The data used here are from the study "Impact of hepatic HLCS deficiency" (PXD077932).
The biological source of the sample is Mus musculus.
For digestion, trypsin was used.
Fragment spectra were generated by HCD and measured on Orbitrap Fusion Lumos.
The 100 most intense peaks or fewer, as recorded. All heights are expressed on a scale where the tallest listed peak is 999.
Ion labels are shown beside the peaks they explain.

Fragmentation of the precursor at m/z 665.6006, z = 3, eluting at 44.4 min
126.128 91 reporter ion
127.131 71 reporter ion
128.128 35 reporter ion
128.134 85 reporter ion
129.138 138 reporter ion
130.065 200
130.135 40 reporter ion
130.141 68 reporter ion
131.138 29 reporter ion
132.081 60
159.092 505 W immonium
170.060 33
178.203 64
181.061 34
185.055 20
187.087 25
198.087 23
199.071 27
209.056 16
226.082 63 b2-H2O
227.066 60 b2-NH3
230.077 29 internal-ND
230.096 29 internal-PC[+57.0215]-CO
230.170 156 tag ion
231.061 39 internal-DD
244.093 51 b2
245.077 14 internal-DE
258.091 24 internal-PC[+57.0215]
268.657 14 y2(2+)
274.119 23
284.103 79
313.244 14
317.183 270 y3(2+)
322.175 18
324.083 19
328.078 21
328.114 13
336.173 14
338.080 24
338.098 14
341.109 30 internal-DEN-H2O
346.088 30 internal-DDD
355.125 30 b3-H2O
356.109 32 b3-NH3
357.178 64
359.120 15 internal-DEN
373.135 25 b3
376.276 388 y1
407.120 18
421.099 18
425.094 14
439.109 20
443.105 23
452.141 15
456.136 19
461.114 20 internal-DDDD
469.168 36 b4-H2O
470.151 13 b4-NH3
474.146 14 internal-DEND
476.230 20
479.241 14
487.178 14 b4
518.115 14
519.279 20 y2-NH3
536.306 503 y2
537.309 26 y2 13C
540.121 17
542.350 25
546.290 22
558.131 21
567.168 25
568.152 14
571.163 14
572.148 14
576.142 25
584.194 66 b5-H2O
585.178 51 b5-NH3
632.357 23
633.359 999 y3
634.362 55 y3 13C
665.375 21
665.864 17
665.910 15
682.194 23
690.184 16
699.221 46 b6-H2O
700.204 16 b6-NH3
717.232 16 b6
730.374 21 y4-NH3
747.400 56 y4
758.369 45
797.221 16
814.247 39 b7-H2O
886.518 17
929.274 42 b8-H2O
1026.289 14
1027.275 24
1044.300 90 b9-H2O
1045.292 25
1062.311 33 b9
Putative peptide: QDENDDDDDWNPC[+57.0215]K[+229.1629] (confidence 99%)
Chemical formula: C77[13C]4H116N21[15N]O35S; Backbone bonds with an ion: 9 of 13; Protein's organism: Mus musculus; Precursor neutral mass: 1993.780 Da